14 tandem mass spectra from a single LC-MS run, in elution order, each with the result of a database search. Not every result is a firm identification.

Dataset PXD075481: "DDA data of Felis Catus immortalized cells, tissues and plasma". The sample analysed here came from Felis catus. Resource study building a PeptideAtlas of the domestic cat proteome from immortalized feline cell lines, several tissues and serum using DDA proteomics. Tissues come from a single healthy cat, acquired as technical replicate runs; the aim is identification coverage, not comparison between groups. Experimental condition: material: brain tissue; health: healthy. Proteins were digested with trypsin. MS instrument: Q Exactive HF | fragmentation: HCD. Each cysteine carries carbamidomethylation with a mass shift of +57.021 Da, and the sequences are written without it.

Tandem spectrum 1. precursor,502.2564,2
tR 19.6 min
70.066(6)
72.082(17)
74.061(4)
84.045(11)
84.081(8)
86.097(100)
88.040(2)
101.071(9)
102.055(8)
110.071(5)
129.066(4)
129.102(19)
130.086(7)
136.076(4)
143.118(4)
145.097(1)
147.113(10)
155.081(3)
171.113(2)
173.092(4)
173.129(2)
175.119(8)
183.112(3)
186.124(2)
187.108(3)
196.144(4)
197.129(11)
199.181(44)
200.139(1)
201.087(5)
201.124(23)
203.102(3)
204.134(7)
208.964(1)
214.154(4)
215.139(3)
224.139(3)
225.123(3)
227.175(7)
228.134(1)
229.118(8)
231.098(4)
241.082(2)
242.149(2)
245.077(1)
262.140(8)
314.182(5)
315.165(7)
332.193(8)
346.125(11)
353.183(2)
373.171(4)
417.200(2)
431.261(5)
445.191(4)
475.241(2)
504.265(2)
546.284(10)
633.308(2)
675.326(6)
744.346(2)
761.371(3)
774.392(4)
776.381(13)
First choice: QELSDGQVK - 0.80; else EIQEELDK - 0.05; else QLESDGQVK - 0.05
Peaks accounted for for the first candidate:
72.082	V immonium
84.045	E-H2O immonium
84.081	K-NH3 immonium
86.097	L/I immonium
88.040	D immonium
101.071	a1
102.055	E immonium
129.102	y1-H2O
130.086	y1-NH3
147.113	y1
241.082	b2-NH3
353.183	b3-H2O
373.171	int LSDG
431.261	y4
445.191	int ELSD
546.284	y5
633.308	y6

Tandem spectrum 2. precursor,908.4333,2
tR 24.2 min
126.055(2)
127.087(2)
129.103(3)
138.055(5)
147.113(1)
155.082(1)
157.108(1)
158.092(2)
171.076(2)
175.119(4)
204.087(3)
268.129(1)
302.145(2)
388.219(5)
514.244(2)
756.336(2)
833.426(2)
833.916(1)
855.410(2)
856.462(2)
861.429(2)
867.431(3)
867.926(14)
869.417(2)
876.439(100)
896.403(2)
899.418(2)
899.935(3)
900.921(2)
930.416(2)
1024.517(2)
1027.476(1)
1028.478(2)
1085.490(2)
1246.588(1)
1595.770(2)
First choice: RSYVSSSEM[+15.9949]VGGGLASGR - 0.60
Peaks accounted for:
157.108	y1-H2O
158.092	y1-NH3
175.119	y1
302.145	y3-NH3
856.462	y10-CH4SO
876.439	precursor-CH4SO^2+
896.403	b8
899.418	precursor-H2O^2+
899.935	precursor-NH3^2+
1595.770	y17-CH4SO

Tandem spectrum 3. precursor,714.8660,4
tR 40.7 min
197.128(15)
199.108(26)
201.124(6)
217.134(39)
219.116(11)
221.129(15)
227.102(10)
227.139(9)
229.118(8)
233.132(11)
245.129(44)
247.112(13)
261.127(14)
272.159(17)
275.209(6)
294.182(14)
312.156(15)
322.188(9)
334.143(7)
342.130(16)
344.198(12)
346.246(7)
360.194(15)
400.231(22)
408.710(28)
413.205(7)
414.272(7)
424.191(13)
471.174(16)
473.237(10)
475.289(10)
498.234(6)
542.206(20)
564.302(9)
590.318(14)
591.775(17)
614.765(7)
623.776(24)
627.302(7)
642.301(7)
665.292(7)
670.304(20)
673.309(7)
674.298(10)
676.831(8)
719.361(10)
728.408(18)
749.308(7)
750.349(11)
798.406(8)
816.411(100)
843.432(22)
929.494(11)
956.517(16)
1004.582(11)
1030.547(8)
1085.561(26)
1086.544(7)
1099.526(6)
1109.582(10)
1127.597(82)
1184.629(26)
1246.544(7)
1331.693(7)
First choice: VATPVDWKDGDSVM[+15.9949]VLPTIPEDEAKK - 0.90
Chemical formula: C126H202N30O43S
Peaks accounted for:
272.159	b3
275.209	y2
312.156	int PVD
334.143	int SVM[+15.9949]
342.130	int PED
346.246	y3
360.194	int M[+15.9949]VL
408.710	y7^2+
413.205	int TPVD
471.174	int PEDE
475.289	y4
498.234	int PVDW
564.302	y10^2+
590.318	y5
670.304	int PEDEAK
676.831	b13-H2O^2+
719.361	y6
750.349	b14-H2O^2+
798.406	y7-H2O
816.411	y7
929.494	y8
1030.547	y9
1109.582	y10-H2O
1127.597	y10

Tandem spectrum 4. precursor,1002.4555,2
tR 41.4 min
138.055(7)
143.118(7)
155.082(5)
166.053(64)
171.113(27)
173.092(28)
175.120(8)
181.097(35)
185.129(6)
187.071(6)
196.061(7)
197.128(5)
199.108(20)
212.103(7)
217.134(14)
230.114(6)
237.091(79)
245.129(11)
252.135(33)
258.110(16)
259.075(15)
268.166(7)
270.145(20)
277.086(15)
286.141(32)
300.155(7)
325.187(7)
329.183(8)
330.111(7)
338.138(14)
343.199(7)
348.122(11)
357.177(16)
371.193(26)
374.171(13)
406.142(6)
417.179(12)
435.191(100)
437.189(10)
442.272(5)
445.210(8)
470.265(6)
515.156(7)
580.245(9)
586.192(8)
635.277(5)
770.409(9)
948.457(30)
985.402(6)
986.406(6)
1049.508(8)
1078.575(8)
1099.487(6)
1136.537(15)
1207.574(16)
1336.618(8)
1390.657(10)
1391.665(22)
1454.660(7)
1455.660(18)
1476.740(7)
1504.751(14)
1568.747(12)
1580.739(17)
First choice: EM[+15.9949]FPFEASTPTGISASCR - 0.90
Chemical formula: C85H130N22O30S2
Peaks accounted for:
175.120	y1
259.075	b2-H2O
277.086	b2
406.142	b3-H2O
948.457	y9
1049.508	y10
1136.537	y11
1207.574	y12
1336.618	y13
1580.739	y15

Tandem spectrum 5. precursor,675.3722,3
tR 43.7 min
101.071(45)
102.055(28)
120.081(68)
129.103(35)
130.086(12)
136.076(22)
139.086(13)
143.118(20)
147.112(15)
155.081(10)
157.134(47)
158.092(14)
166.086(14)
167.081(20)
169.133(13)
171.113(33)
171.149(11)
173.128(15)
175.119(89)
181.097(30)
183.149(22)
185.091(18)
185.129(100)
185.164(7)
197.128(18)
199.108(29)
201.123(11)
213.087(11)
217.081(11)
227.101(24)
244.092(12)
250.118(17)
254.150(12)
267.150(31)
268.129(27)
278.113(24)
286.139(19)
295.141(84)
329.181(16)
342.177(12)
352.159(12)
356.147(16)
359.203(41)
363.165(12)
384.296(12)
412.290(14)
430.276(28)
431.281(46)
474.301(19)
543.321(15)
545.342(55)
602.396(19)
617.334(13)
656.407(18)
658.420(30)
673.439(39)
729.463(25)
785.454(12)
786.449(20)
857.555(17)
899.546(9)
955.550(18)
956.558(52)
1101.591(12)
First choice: IAVPTSPEENEAIASIVRK - 0.90
Chemical formula: C88H150N24O30
Peaks accounted for:
102.055	E immonium
129.103	y1-H2O
130.086	y1-NH3
147.112	y1
157.134	a2
185.129	b2
602.396	y5
656.407	y6-NH3
673.439	y6
857.555	y8

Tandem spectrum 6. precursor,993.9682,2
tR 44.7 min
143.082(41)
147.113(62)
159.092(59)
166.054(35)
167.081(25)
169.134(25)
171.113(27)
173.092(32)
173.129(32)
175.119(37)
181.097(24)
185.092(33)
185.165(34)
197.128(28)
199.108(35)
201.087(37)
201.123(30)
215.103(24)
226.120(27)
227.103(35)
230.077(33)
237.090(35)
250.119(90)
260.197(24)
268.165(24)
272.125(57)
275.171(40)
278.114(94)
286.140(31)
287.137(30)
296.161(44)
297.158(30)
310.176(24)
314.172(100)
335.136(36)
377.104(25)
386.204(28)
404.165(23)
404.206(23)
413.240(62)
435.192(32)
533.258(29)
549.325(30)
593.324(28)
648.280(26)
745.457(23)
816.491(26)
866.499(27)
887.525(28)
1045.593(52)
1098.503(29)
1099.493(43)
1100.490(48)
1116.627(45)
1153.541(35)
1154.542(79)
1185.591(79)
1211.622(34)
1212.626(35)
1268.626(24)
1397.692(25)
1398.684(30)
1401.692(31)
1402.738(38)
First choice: AAEASGVEDQYGFLTTSIK - 0.90
Chemical formula: C87H135N21O32
Peaks accounted for:
143.082	b2
147.113	y1
260.197	y2
272.125	b3
549.325	y5
866.499	y8
1401.692	y12

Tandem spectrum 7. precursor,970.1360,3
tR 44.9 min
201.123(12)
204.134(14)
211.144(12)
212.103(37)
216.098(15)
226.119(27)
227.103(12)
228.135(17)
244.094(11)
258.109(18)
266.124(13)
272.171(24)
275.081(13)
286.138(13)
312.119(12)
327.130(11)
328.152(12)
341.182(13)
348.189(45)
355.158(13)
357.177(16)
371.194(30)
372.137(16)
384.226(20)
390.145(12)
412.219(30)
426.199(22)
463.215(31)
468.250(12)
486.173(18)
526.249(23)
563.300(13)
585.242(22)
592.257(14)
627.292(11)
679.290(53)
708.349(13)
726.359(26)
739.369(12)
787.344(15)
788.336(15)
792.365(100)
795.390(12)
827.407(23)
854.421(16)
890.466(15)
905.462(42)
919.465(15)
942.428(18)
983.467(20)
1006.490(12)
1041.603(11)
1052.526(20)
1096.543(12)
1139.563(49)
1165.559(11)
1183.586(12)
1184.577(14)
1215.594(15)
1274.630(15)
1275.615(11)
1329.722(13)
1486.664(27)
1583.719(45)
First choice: APSGVPETPTSVTTPPSSSWDTYYQPR - 0.90
Chemical formula: C129H190N32O45
Peaks accounted for:
228.135	a3
272.171	y2
286.138	int PTS
328.152	int PET
341.182	int PSGV
384.226	a5
412.219	b5
463.215	y7-NH3^2+
526.249	int PETPT
563.300	y4
726.359	y5
739.369	b8
792.365	y13^2+
827.407	y6
919.465	b10-H2O
942.428	y7
1006.490	b11-H2O
1486.664	y12
1583.719	y13

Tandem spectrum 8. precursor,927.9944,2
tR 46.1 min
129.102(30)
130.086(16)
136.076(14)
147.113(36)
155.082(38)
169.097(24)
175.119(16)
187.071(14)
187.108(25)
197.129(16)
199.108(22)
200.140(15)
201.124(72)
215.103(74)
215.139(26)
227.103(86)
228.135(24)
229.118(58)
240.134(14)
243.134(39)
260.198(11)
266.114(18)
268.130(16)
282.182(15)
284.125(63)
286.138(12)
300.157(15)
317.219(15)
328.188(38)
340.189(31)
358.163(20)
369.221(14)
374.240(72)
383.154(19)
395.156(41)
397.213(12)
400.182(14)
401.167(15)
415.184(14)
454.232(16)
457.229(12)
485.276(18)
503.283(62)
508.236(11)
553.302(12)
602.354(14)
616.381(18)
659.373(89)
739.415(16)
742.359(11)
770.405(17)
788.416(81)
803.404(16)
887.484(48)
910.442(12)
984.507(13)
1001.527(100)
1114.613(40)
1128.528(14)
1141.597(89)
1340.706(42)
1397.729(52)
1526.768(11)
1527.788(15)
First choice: DILDGTVPAQGGDSILQR - 0.90
Chemical formula: C78H131N23O29
Peaks accounted for:
175.119	y1
201.124	a2
229.118	b2
457.229	b4
616.381	y5
1141.597	y11
Apparently also in the isolation window: VDIEGPEINVEGVEGGLK [z=2] - y1 147.113, b2 215.103, y2 260.198, y3 317.219, b3 328.188, y4 374.240, y5 503.283, y6 602.354, y7 659.373, y8 788.416, y9 887.484, y10 1001.527, y11 1114.613, y13 1340.706, y14 1397.729, y15 1526.768

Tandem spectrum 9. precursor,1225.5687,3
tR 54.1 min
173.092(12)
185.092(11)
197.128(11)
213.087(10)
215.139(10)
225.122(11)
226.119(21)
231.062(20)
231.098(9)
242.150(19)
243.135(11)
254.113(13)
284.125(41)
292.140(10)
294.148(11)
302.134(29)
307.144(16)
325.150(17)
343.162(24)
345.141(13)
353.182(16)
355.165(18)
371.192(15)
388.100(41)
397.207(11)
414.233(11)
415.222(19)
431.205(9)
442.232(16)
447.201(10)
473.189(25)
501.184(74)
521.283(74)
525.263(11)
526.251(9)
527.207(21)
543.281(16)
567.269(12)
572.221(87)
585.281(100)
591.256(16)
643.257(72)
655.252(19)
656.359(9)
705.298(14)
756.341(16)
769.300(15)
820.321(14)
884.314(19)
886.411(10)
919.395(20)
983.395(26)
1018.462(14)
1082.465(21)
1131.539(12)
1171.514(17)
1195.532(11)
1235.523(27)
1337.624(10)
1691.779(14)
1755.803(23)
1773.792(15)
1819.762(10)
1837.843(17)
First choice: ATELQLEATQDLTPSSAVPQEGDM[+15.9949]FLSVDPGHM[+15.9949]K - 0.90
Chemical formula: C156H248N40O58S2
Peaks accounted for:
173.092	b2
284.125	b3-H2O
292.140	int PGH
294.148	y2
302.134	b3
343.162	int PSSA
345.141	int TQD
353.182	int ELQ-H2O
371.192	int ELQ
397.207	b4-H2O
415.222	b4
431.205	y3
442.232	int QLEA
521.283	y5-CH4SO
525.263	b5-H2O
526.251	b5-NH3
527.207	int PQEGD
543.281	b5
585.281	y5
656.359	b6
886.411	y8
1755.803	b33-H2O^2+

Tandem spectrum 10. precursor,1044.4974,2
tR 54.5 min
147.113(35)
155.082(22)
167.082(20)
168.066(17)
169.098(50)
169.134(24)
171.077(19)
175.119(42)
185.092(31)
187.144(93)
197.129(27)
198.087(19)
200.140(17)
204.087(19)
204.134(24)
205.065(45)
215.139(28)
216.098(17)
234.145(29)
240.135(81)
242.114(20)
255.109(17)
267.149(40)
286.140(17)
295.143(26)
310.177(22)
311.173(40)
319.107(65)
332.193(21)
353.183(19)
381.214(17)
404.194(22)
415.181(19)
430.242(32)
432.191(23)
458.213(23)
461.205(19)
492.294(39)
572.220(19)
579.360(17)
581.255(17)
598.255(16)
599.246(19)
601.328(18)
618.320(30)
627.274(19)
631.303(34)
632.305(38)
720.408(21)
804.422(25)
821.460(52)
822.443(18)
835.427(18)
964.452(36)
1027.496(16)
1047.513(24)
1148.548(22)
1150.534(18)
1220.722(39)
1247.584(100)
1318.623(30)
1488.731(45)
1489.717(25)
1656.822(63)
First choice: GM[+15.9949]NLPAPSGVTPDDLDAFVR - 0.99
Chemical formula: C90H142N24O31S
Peaks accounted for:
175.119	y1
205.065	b2
242.114	int PSG
255.109	b3-CH4SO
319.107	b3
353.183	int PAPS
404.194	a4
415.181	int DLDA
432.191	b4
492.294	y4
720.408	y6
835.427	y7
1047.513	y9
1148.548	y10
1488.731	y14
1656.822	y16

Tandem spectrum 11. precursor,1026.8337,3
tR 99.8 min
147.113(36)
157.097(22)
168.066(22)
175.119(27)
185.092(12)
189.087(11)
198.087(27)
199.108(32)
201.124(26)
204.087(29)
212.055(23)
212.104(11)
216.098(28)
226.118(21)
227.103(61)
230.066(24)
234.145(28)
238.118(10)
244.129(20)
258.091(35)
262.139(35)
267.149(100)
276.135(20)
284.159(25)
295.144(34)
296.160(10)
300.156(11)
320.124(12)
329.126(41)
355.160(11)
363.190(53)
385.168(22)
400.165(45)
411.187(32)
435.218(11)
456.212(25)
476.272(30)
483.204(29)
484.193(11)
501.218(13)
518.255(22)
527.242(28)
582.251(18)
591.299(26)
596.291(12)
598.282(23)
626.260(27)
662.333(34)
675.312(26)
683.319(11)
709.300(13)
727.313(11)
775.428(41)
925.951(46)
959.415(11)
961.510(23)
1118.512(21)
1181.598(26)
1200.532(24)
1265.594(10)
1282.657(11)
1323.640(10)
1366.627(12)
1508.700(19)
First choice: TSIPEPCAATLSPPTDGTTGYSVLADITDK - 0.90
Chemical formula: C132H212N32O50S
Peaks accounted for:
147.113	y1
189.087	b2
244.129	y2-H2O
262.139	y2
284.159	b3-H2O
296.160	int PPT
300.156	int LAD
329.126	int PCA
363.190	y3
400.165	int PCAA
411.187	int PPTD
476.272	y4
591.299	y5
626.260	int PEPCAA
662.333	y6
775.428	y7
925.951	y18^2+
961.510	y9
1181.598	y11
1282.657	y12

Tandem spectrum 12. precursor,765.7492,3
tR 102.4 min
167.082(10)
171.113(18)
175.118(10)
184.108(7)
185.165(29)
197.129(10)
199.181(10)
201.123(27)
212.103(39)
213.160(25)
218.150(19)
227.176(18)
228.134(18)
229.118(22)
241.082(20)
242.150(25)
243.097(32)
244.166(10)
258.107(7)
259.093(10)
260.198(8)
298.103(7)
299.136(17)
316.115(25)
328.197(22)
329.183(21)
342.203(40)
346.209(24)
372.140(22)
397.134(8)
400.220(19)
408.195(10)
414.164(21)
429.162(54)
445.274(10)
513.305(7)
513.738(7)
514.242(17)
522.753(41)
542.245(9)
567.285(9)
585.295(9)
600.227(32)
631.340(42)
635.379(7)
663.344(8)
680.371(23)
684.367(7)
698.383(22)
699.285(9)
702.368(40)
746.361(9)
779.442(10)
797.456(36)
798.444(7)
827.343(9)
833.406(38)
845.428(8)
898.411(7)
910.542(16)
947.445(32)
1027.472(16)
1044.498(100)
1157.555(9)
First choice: LVGQGATAVLLDLPNSDGEVQAK - 0.99
Chemical formula: C99H167N27O35
Peaks accounted for:
171.113	int AV
184.108	int PN-CO
185.165	a2
199.181	int LL-CO
201.123	y2-NH3
212.103	int PN
213.160	b2
218.150	y2
227.176	int LL
228.134	int VQ
229.118	int LD
299.136	int PNS
328.197	y3-H2O
329.183	y3-NH3
342.203	int LLD
346.209	y3
408.195	y8-H2O^2+
414.164	int PNSD
445.274	y4
514.242	y10-NH3^2+
522.753	y10^2+
600.227	int PNSDGE
631.340	y6
680.371	b8-H2O
698.383	b8
746.361	y7
779.442	b9-H2O
797.456	b9
833.406	y8
910.542	b10
947.445	y9
1027.472	y10-NH3
1044.498	y10

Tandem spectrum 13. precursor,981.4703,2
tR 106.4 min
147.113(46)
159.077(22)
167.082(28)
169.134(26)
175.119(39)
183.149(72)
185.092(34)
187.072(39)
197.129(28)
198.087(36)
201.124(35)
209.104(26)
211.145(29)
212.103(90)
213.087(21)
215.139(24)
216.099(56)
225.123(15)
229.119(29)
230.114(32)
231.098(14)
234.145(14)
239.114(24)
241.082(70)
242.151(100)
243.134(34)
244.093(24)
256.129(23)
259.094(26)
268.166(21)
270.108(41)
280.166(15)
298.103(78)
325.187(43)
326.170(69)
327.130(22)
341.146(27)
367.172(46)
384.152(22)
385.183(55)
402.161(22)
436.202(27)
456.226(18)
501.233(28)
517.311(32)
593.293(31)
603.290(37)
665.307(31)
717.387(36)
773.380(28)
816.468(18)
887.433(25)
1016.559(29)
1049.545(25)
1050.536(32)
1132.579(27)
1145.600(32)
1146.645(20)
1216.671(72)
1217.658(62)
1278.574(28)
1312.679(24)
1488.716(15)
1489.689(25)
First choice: EEGASPLDFENGLFAHTQ - 0.90
Chemical formula: C86H124N22O31
Peaks accounted for:
198.087	int GAS-H2O
216.099	int GAS
230.114	y2-H2O
231.098	a2
241.082	b2-H2O
256.129	int ASP
259.094	b2
298.103	b3-H2O
326.170	int PLD
367.172	y3-H2O
385.183	y3
456.226	y4
603.290	y5
887.433	y8
1278.574	y11
1488.716	y13

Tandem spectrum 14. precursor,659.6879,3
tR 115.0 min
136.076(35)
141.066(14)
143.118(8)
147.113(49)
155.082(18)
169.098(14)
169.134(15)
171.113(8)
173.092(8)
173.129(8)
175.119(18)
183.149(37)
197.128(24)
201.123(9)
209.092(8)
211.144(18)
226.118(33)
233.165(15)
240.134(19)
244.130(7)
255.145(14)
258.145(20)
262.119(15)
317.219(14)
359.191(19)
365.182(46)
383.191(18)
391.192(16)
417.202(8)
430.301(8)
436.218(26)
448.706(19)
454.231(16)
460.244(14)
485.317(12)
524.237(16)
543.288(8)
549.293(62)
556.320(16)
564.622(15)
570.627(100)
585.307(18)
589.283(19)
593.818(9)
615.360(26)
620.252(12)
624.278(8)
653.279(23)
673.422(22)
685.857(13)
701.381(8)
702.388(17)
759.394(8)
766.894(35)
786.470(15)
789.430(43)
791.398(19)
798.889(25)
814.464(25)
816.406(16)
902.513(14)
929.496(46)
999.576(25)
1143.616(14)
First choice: FGGASGFPLGSPLSSPVFPR - 0.90
Chemical formula: C93H137N23O25
Peaks accounted for:
175.119	y1
255.145	y2-NH3
262.119	b3
615.360	y5
624.278	b7
702.388	y6
789.430	y7
816.406	b9-H2O
902.513	y8
999.576	y9
1143.616	y11